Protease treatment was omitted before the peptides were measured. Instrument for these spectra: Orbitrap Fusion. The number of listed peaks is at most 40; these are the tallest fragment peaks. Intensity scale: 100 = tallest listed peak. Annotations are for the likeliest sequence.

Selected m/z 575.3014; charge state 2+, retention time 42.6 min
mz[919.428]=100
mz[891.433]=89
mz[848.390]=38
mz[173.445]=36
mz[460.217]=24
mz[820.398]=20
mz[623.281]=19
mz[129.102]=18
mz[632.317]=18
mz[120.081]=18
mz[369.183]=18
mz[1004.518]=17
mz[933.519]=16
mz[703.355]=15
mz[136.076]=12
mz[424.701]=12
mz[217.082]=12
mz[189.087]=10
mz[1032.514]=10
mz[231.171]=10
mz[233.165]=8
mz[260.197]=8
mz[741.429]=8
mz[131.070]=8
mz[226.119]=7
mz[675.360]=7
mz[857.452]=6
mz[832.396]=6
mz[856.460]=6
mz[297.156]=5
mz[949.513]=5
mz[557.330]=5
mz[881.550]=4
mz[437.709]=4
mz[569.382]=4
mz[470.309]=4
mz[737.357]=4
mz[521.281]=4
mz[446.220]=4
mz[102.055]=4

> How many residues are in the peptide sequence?
10 residues long.

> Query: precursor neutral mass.
1148.588 Da, from (m/z − 1.00728) × 2.

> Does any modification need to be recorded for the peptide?
The answer is no.

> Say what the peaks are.
mz,ion
102.06,imm E
136.08,imm Y
189.09,a2
217.08,b2
226.12,int PQ
231.17,y2
297.16,int PQA
424.70,b7^2
460.22,b4
623.28,b5
820.40,a7
848.39,b7
891.43,a8
919.43,b8
933.52,y8
1004.52,a9
1032.51,b9

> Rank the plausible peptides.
{"SESRYPQALV": 0.99}

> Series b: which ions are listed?
b2, b4, b5, b7, b8 and b9.

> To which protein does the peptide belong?
MIT domain-containing protein 1 (MITD1, Q8WV92), residues 27 to 36.

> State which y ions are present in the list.
y2 and y8.

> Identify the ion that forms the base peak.
m/z 919.428: b8, the first 8 residues (SESRYPQA), charge 1+.